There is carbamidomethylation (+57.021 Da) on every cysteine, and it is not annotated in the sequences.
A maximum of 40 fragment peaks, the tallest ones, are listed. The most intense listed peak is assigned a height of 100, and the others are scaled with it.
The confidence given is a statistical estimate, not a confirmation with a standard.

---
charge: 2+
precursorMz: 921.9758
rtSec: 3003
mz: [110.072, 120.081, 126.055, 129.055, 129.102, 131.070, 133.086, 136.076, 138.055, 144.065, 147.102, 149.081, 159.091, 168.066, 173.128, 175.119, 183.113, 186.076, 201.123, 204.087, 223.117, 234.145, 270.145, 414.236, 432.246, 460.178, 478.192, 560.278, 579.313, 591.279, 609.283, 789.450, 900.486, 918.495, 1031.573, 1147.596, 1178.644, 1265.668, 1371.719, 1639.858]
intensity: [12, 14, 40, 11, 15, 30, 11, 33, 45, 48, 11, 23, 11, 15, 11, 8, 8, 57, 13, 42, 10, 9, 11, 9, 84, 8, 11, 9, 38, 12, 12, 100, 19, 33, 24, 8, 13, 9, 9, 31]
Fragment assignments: 234.145 y_2 | 432.246 y_4 | 579.313 y_5 | 789.450 y_7 | 918.495 y_8 | 1031.573 y_9 | 1178.644 y_10 | 1265.668 y_11 | 201.123 b_2 | 609.283 b_6 | 129.102 y_1-H2O | 414.236 y_4-H2O | 900.486 y_8-H2O | 183.113 b_2-H2O | 270.145 b_3-H2O | 591.279 b_6-H2O | 173.128 a_2 | 138.055 HexNAc fragment oxonium | 144.065 HexNAc fragment oxonium | 168.066 HexNAc-2H2O oxonium | 186.076 HexNAc-H2O oxonium | 204.087 HexNAc oxonium | 1639.858 Y0 | 120.081 Imm-F
Call: ISSSSFIEPIFPTSK and O-linked sugar of composition HexNAc1 (+203.079 Da), position not fixed by the fragments
ID confidence: 90%
Measured neutral mass: 1841.937 Da

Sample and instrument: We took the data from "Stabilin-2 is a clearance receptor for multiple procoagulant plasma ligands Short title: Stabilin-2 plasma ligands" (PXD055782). The sample derives from Homo sapiens. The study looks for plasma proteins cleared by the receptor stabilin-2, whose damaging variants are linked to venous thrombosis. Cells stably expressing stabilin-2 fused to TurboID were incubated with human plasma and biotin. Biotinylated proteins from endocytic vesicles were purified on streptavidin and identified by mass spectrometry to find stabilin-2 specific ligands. Sample details: material: cultured cells incubated with human plasma; treatment: human plasma and biotin (TurboID proximity labeling); extract: streptavidin pull-down of biotinylated proteins. The sample was digested using trypsin. MS/MS on Q Exactive, fragmentation by HCD.